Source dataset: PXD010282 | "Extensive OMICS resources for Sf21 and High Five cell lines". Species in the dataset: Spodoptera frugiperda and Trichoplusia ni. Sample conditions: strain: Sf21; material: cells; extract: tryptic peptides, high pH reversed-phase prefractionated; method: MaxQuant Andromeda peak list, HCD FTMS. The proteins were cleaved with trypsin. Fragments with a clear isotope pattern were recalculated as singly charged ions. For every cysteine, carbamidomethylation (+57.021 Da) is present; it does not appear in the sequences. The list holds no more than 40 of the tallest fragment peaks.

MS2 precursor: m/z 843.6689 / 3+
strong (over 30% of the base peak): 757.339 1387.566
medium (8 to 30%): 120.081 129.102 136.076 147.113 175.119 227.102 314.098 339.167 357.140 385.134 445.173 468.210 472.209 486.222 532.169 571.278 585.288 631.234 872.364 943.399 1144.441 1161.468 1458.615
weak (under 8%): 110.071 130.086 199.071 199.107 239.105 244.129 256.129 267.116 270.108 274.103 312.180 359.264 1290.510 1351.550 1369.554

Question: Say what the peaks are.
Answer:
* 175.119 = y1 +R
* 312.180 = y2 +H
* 472.209 = y3 +C
* 571.278 = y4 +V
* 757.339 = y6 +GE
* 872.364 = y7 +D
* 943.399 = y8 +A
* 1161.468 = y9 +W[+31.9898]
* 1290.510 = y10 +E
* 1387.566 = y11 +P
* 1458.615 = y12 +A
* 1144.441 = y9-NH3
* 1369.554 = y11-H2O
* 199.071 = b2-H2O
* 314.098 = b3-H2O
* 385.134 = b4-H2O
* 532.169 = b5-H2O
* 199.107 = internal PE-CO
* 227.102 = internal PE
* 274.103 = internal SDA
* 445.173 = internal PEW[+31.9898]
* 631.234 = internal PEW[+31.9898]AD
* 110.071 = immonium H
* 120.081 = immonium F

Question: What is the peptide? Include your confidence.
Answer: ESDAM[+15.9949]FSADTAPEW[+31.9898]ADGEVCHR (high)

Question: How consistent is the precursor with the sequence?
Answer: theoretical_mz=843.6692; error=-0.3 ppm.

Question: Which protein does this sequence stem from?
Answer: Hepatocyte growth factor-regulated tyrosine kinase substrate (LOC118264612, A0A9R0F6H8, Spodoptera frugiperda), residues 146 to 167.

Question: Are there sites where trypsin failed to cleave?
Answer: Zero missed sites.

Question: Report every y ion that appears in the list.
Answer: y1, y2, y3, y4, y6, y7, y8, y9, y10, y11 and y12.